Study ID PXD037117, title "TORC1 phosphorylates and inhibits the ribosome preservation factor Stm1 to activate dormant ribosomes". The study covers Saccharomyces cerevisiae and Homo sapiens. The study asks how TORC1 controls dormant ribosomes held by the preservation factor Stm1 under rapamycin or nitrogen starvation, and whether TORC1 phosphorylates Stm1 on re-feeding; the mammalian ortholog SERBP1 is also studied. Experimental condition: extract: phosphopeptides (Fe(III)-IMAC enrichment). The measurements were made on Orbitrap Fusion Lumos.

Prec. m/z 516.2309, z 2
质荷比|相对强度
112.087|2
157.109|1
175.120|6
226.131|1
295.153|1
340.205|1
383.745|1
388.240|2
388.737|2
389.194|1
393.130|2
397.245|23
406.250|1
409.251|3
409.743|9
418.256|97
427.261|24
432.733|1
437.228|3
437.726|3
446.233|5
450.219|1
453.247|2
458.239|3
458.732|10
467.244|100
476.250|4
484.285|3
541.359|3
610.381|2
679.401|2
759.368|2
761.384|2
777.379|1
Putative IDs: {"RS[Phospho]PRIS[Phospho]R": "99%"}
Calculated monoisotopic mass: 1030.4474 Da
Mass error: -0.2 ppm
Explained intensity: 36%
Order not shown by the fragments: R1-S6
Marked peaks: 175.12 y1, 157.11 y1-18, 610.38 y5-98, 777.38 y6-98, 389.19 y6-98^2, 226.13 b2-98, 759.37 b6-98, 467.24 p-98^2, 112.09 imm R-17